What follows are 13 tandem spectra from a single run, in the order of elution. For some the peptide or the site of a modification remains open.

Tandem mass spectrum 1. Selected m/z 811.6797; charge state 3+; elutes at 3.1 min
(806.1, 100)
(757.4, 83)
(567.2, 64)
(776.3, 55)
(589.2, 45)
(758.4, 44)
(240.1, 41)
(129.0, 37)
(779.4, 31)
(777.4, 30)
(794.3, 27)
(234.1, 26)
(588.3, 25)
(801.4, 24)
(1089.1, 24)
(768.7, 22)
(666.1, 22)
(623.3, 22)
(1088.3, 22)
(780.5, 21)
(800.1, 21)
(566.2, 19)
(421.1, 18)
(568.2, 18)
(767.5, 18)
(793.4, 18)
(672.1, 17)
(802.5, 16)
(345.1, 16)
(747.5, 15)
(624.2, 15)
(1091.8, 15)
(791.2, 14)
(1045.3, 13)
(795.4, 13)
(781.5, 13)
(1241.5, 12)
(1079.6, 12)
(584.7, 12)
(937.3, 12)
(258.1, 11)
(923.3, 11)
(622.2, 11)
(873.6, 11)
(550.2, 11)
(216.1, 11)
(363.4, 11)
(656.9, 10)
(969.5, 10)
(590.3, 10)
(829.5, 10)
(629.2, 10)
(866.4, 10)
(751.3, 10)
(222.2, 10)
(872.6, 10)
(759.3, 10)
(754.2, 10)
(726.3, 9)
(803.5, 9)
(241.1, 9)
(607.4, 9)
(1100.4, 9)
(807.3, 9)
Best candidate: EKSSQESGEETGSQENHPQ[+0.9840]ESK, fairly confident, 85%; EKSSQESGEETGSQEN[+0.9840]HPQESK, doubtful, 5%
The peaks do not settle the modification site.
Peak identities (top candidate): 234.1 = y(2) | 589.2 = y(5) | 726.3 = y(6) | 969.5 = y(8) | 1241.5 = y(11) | 829.5 = y(15)²⁺ | 937.3 = y(17)²⁺ | 1045.3 = y(19)²⁺ | 1088.3 = y(20)²⁺ | 258.1 = b(2) | 776.3 = b(7) | 923.3 = b(17)²⁺ | 1100.4 = b(20)²⁺ | 129.0 = y(1)-H2O | 216.1 = y(2)-H2O | 240.1 = b(2)-H2O | 672.1 = y(12)²⁺ or b(6)-NH3 | 590.3 = y(5) 13C | 777.4 = b(7) 13C

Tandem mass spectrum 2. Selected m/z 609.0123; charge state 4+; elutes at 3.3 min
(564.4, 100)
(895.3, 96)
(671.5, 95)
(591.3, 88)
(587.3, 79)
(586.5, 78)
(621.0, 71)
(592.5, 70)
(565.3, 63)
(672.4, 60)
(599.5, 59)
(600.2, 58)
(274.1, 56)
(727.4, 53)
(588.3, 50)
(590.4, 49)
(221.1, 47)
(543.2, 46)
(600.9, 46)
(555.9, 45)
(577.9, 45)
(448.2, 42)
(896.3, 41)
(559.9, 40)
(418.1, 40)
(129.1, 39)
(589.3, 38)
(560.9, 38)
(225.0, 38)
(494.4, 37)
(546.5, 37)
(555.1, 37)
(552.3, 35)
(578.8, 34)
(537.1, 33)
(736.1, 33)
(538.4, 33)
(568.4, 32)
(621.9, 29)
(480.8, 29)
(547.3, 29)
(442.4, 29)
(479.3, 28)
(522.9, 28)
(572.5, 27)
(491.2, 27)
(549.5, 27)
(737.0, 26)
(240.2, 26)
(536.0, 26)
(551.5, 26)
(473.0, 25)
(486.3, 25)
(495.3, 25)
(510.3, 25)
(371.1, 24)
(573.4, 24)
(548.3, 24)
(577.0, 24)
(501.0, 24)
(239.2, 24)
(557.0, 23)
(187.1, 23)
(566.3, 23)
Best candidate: EKSSQ[+0.9840]ESGEETGSQENHPQESK, doubtful, 20%; EKSSQESGEETGSQEN[+0.9840]HPQESK, doubtful, 10%
Peak identities (top candidate): 491.2 = y(4) | 621.0 = y(11)²⁺ | 671.5 = y(12)²⁺ | 448.2 = y(12)³⁺ | 736.1 = y(13)²⁺ | 129.1 = y(1)-H2O | 240.2 = b(2)-H2O

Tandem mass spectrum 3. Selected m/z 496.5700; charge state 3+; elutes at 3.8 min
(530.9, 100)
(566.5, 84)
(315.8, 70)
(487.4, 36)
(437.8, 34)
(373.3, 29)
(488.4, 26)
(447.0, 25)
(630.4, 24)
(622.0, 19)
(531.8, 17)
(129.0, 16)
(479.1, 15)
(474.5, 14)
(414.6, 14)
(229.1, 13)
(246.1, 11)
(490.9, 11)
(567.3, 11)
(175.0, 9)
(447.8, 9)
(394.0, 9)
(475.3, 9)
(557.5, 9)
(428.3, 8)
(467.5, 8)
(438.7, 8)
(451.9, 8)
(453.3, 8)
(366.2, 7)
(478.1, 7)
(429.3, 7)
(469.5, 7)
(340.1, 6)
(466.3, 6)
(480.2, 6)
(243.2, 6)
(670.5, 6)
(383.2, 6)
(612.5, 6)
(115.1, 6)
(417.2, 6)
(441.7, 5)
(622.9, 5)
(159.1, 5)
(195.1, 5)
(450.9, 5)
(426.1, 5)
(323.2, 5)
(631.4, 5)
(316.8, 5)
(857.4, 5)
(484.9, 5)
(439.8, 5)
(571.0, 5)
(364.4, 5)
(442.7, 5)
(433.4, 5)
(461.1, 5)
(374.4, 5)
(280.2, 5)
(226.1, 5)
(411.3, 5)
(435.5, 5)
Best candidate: GGNQASVEN[+0.9840]GNAGRR, fairly confident, 95%
Peak identities: 175.0 = y(1) | 630.4 = y(6) | 315.8 = y(6)²⁺ | 373.3 = y(7)²⁺ | 437.8 = y(8)²⁺ | 487.4 = y(9)²⁺ | 530.9 = y(10)²⁺ | 566.5 = y(11)²⁺ | 115.1 = b(2) | 229.1 = b(3) | 428.3 = b(5) | 557.5 = y(11)-H2O²⁺ | 340.1 = b(4)-NH3 | 490.9 = precursor-H2O³⁺ | 631.4 = y(6) 13C

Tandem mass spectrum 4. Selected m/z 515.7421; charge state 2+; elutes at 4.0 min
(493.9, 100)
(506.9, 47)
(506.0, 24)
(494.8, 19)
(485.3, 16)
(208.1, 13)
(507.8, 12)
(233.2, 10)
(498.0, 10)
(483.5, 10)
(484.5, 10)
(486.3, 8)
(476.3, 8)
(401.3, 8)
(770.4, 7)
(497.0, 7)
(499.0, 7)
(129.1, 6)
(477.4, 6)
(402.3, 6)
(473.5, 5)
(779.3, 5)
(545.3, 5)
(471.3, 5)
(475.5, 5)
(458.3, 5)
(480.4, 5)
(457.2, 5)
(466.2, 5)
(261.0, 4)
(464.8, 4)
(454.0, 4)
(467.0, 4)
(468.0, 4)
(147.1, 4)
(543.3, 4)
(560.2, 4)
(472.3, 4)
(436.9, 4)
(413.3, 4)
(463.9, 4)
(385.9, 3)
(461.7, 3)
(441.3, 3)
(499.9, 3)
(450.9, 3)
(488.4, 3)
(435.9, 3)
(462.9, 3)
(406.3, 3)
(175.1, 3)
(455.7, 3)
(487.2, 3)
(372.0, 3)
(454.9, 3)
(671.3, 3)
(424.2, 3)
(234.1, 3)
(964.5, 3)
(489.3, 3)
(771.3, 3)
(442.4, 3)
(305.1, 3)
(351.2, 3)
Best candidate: unassigned

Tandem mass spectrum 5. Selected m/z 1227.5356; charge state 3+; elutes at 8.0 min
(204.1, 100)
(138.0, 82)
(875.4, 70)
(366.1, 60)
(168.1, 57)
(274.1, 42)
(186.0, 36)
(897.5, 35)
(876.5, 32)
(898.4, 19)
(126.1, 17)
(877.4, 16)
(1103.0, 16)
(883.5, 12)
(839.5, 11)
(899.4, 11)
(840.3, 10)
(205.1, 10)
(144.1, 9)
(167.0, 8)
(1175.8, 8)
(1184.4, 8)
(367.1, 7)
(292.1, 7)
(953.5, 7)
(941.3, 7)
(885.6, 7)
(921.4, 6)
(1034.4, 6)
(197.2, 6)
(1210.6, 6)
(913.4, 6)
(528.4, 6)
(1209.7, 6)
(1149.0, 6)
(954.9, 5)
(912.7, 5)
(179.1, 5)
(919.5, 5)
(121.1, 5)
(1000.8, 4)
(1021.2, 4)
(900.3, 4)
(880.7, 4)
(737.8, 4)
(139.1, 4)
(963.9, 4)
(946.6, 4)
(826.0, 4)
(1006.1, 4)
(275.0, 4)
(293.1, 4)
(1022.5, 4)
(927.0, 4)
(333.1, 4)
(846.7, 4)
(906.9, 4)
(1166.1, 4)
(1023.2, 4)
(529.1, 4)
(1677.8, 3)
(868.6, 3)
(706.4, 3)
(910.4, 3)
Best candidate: none found

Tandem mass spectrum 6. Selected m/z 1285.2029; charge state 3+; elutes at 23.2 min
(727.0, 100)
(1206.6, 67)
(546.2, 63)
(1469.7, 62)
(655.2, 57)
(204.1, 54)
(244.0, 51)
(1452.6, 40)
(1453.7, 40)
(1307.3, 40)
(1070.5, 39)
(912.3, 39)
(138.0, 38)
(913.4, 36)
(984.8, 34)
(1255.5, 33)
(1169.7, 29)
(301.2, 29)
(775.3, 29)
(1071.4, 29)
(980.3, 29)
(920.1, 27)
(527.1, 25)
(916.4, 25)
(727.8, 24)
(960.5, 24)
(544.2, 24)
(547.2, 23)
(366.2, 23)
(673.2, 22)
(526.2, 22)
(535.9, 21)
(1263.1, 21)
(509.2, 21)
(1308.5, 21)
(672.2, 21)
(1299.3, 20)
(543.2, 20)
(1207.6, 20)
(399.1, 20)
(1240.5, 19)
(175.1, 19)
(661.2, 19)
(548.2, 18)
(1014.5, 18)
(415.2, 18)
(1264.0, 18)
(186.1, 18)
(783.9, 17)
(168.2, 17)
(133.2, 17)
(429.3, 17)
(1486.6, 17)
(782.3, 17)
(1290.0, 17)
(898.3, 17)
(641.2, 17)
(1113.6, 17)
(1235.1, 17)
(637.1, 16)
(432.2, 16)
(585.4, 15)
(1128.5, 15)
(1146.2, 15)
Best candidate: DQGNQ[+0.9840]EQDPNISN[+0.9840]GEEEEEKEPGEVGTHNDNQER, tentative, 60%; DQGN[+0.9840]QEQDPNISN[+0.9840]GEEEEEKEPGEVGTHNDNQER, doubtful, 15%; DQGNQEQ[+0.9840]DPNISN[+0.9840]GEEEEEKEPGEVGTHNDNQER, doubtful, 10%; DQGNQ[+0.9840]EQDPNISNGEEEEEKEPGEVGTHNDNQER at M+1, doubtful, 5%
Peak identities (top candidate): 175.1 = y(1) | 432.2 = y(3) | 546.2 = y(4) | 661.2 = y(5) | 775.3 = y(6) | 912.3 = y(7) | 1070.5 = y(9) | 535.9 = y(9)²⁺ | 1169.7 = y(10) | 585.4 = y(10)²⁺ | 1452.6 = y(13) | 727.0 = y(13)²⁺ | 920.1 = y(16)²⁺ | 984.8 = y(17)²⁺ | 1113.6 = y(19)²⁺ | 1206.6 = y(21)²⁺ | 1307.3 = y(23)²⁺ | 1469.7 = y(26)²⁺ | 980.3 = y(26)³⁺ | 244.0 = b(2) | 301.2 = b(3) | 544.2 = b(5) | 673.2 = b(6) | 916.4 = b(8) | 1240.5 = b(11) | 526.2 = b(5)-H2O | 527.1 = b(5)-NH3 | 655.2 = b(6)-H2O | 898.3 = b(8)-H2O | 415.2 = b(4) or y(3)-NH3 | 547.2 = y(4) 13C | 1071.4 = y(9) 13C | 1453.7 = y(13) 13C

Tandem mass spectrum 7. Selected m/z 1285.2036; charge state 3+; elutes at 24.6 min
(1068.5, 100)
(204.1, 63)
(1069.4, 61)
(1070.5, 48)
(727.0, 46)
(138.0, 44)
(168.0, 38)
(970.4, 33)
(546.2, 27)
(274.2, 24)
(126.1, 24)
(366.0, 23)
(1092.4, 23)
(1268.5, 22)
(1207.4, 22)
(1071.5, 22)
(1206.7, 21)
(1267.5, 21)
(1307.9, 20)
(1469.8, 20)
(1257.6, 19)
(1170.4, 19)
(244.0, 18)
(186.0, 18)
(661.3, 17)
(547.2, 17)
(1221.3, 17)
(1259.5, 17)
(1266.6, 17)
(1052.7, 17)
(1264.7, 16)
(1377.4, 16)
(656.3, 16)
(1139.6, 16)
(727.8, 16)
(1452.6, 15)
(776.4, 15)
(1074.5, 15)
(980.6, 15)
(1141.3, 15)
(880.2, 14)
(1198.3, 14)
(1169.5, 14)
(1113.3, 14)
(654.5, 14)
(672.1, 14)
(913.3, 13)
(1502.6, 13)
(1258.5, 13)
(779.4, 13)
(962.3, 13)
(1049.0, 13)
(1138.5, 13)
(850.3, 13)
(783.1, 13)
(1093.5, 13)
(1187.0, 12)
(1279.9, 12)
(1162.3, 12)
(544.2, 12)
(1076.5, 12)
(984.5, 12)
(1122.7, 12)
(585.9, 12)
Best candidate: DQGNQEQDPNISN[+0.9840]GEEEEEKEPGEVGTHNDNQER at M+1, leaning, 75%
Peak identities: 546.2 = y(4) | 661.3 = y(5) | 1169.5 = y(10) | 1452.6 = y(13) | 727.0 = y(13)²⁺ | 984.5 = y(17)²⁺ | 1049.0 = y(18)²⁺ | 1113.3 = y(19)²⁺ | 1206.7 = y(21)²⁺ | 1307.9 = y(23)²⁺ | 1469.8 = y(26)²⁺ | 244.0 = b(2) | 672.1 = b(6)

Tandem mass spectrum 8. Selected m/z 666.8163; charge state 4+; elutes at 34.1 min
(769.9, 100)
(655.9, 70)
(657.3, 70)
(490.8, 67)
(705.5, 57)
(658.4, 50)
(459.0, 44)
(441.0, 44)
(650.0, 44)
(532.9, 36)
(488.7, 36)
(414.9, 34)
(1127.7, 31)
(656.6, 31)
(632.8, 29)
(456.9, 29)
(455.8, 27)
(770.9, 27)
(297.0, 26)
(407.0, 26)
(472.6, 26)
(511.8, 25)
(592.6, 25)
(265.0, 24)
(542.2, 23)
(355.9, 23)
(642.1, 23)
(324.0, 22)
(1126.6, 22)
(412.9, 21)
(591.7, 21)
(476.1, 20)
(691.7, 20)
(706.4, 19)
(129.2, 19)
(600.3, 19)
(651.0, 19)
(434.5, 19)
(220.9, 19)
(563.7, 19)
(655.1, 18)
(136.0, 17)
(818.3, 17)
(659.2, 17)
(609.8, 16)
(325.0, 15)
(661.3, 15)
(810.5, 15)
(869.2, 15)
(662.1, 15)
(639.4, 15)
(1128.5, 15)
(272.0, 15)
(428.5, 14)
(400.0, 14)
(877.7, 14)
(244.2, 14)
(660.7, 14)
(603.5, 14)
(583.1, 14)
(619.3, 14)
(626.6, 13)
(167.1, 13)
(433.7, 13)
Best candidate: RDDDGALHAAC[+57.0215]QVQ[+0.9840]PSATLDAAQPR, leaning, 75%; RDDDGALHAAC[+57.0215]Q[+0.9840]VQPSATLDAAQPR, doubtful, 15%
The peaks do not settle the modification site.
Peak identities (top candidate): 400.0 = y(3) | 542.2 = y(5) | 657.3 = y(6) | 1126.6 = y(11) | 563.7 = y(11)²⁺ | 441.0 = b(8)²⁺ | 476.1 = b(9)²⁺ | 511.8 = b(10)²⁺ | 591.7 = b(11)²⁺ | 655.9 = b(12)²⁺ | 705.5 = b(13)²⁺ | 769.9 = b(14)²⁺ | 818.3 = b(15)²⁺ | 129.2 = a(1) | 272.0 = y(2) or b(2)

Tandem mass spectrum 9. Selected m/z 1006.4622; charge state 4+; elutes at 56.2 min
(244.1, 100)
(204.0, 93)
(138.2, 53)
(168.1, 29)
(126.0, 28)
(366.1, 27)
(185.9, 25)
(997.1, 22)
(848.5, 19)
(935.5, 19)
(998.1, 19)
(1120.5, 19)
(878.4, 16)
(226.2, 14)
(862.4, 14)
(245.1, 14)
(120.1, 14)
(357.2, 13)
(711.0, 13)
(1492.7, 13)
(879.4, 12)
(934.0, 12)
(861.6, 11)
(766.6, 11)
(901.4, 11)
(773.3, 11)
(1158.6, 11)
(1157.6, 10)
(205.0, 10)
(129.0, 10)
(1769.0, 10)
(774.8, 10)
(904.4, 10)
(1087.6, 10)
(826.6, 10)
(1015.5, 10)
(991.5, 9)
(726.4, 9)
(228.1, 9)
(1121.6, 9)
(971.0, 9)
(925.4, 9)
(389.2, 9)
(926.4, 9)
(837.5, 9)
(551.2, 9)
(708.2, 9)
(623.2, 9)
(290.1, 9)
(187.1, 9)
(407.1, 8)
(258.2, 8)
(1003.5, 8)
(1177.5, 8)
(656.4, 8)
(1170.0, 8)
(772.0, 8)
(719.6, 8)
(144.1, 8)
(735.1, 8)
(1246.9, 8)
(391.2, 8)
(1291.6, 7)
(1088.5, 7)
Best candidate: not identified

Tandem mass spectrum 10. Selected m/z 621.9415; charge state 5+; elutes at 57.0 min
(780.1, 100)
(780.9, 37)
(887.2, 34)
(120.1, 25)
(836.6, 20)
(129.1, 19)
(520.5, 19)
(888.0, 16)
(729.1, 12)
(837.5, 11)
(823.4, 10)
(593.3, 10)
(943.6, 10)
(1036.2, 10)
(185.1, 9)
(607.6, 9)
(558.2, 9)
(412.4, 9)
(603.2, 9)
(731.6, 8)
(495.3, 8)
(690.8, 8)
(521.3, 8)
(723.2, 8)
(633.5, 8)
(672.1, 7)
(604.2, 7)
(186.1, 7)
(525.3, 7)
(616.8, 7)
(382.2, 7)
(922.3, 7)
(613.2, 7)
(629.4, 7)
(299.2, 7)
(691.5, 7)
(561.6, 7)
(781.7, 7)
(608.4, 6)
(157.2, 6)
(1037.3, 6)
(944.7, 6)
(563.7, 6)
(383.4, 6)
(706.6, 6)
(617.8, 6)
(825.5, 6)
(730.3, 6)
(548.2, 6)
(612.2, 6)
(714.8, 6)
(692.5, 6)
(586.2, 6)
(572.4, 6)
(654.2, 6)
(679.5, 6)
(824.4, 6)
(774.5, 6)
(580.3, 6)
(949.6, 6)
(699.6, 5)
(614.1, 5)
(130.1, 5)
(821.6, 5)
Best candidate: IAGDAPLQGVLGGALTIPCHVHYLRPPPSR, fairly confident, 90%
Peak identities: 731.6 = y(12)²⁺ | 780.1 = y(13)²⁺ | 836.6 = y(14)²⁺ | 887.2 = y(15)²⁺ | 1036.2 = y(19)²⁺ | 729.1 = y(20)³⁺ | 185.1 = b(2) | 525.3 = b(6) | 823.4 = b(9) | 774.5 = b(17)²⁺ | 824.4 = b(9) 13C

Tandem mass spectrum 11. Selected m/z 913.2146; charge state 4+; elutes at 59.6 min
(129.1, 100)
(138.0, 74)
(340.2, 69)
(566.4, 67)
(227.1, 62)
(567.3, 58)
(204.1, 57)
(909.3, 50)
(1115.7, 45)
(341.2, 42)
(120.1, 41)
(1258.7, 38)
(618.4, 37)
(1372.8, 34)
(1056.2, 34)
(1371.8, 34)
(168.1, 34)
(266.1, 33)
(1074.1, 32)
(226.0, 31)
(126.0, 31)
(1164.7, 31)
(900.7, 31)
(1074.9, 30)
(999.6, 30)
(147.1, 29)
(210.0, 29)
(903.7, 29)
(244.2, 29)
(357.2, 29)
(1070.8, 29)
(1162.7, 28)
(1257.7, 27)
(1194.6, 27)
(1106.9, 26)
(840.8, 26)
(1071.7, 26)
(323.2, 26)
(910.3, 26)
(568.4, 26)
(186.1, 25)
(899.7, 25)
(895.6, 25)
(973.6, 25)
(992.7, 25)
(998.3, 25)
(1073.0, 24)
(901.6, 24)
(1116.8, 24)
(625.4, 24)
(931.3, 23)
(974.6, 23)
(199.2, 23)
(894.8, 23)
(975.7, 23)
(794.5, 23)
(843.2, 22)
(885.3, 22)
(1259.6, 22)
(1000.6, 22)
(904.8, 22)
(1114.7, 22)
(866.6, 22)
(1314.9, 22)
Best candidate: ILEHSDVDQDTALAGAQGFTGC[+57.0215]LSAVQLSHVAPLK at M+1, fairly confident, 90%
Peak identities: 147.1 = y(1) | 357.2 = y(3) | 992.7 = y(9) | 1162.7 = y(11) | 625.4 = y(12)²⁺ | 1106.9 = y(22)²⁺ | 227.1 = b(2) | 794.5 = b(7) | 909.3 = b(8) | 129.1 = y(1)-H2O | 199.2 = a(2) | 120.1 = imm F | 910.3 = b(8) 13C

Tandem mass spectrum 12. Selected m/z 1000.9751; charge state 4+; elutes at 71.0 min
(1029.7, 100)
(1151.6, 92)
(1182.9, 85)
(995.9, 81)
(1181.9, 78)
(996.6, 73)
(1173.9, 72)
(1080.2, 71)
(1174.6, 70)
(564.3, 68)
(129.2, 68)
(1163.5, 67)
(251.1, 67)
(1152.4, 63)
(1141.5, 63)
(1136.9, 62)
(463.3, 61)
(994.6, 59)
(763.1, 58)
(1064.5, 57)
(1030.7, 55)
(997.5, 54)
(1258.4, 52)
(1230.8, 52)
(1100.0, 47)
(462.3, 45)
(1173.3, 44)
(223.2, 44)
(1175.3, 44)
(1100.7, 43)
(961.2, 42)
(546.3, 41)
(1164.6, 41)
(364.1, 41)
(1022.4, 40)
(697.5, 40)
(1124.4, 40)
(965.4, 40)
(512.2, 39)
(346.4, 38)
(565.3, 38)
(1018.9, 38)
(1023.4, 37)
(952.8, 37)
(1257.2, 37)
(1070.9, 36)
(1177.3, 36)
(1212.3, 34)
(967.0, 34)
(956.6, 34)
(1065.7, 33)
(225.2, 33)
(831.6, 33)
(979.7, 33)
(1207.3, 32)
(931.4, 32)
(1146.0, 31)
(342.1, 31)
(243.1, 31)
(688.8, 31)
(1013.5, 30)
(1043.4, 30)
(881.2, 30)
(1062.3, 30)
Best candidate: HLIVTPSGC[+57.0215]GEQNMIGM[+15.9949]TPTVIAVHYLDETEQWEK at M+1, doubtful, 25%; HLIVTPSGC[+57.0215]GEQNM[+15.9949]IGMTPTVIAVHYLDETEQ[+0.9840]WEK, doubtful, 25%; HLIVTPSGC[+57.0215]GEQ[+0.9840]NMIGM[+15.9949]TPTVIAVHYLDETEQWEK, doubtful, 15%; HLIVTPSGC[+57.0215]GEQN[+0.9840]MIGM[+15.9949]TPTVIAVHYLDETEQWEK, doubtful, 15%
Peak identities (top candidate): 462.3 = y(3) | 1064.5 = y(8) | 1029.7 = y(17)²⁺ | 1080.2 = y(18)²⁺ | 251.1 = b(2) | 364.1 = b(3) | 463.3 = b(4) | 564.3 = b(5) | 965.4 = b(9) | 1022.4 = b(10) | 1151.6 = b(11) | 697.5 = b(13)²⁺ | 763.1 = b(14)²⁺ | 223.2 = a(2) | 1062.3 = b(20)-H2O²⁺ or b(20)-NH3²⁺ | 1177.3 = b(22)²⁺ or y(9) | 1152.4 = b(11) 13C

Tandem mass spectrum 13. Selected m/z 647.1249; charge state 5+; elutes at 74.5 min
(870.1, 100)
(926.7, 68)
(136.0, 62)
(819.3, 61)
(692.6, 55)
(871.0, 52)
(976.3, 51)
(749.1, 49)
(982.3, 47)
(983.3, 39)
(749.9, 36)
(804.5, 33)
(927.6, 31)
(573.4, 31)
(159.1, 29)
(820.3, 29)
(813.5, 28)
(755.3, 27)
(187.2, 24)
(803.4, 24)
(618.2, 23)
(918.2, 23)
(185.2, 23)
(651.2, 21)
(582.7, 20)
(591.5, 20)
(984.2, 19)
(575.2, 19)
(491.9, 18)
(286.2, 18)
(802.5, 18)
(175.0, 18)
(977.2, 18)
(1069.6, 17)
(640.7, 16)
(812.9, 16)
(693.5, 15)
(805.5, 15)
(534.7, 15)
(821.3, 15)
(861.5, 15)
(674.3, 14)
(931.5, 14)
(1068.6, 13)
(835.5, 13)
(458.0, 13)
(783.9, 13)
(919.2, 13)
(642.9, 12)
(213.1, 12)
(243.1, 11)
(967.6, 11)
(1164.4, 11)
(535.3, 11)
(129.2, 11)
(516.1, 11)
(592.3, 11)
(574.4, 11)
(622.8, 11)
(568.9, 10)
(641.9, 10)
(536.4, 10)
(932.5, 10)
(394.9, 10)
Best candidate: RM[+15.9949]PCAEDYLSVVLNQLCVLHEKTPVSDR, fairly confident, 85%; RMP[+15.9949]CAEDYLSVVLNQLCVLHEKTPVSDR, doubtful, 15%
The peaks do not settle the modification site.
Peak identities (top candidate): 175.0 = y(1) | 573.4 = y(5) | 674.3 = y(6) | 802.5 = y(7) | 931.5 = y(8) | 1068.6 = y(9) | 692.6 = y(12)²⁺ | 749.1 = y(13)²⁺ | 812.9 = y(14)²⁺ | 870.1 = y(15)²⁺ | 926.7 = y(16)²⁺ | 618.2 = y(16)³⁺ | 651.2 = y(17)³⁺ | 575.2 = b(5) | 819.3 = b(7) | 982.3 = b(8) | 491.9 = b(8)²⁺ | 804.5 = b(14)²⁺ | 1164.4 = b(10)-H2O | 129.2 = a(1) | 976.3 = y(17)²⁺ or b(17)²⁺ | 136.0 = imm Y | 574.4 = y(5) 13C | 820.3 = b(7) 13C | 932.5 = y(8) 13C

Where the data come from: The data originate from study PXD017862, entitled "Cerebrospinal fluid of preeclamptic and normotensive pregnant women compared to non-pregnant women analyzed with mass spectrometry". Sample from Homo sapiens. The study asks whether pregnancy-related proteins in cerebrospinal fluid are associated with preeclampsia. CSF collected at spinal anesthesia from preeclamptic women, normotensive pregnant women and non-pregnant women was compared by label-free proteomics. Conditions of this sample: material: cerebrospinal fluid; clinical group: non-pregnant. For digestion, trypsin was used. Instrument used: Orbitrap Fusion Lumos. Fragmentation used: HCD. Expect fragment mass errors of up to 0.5 m/z.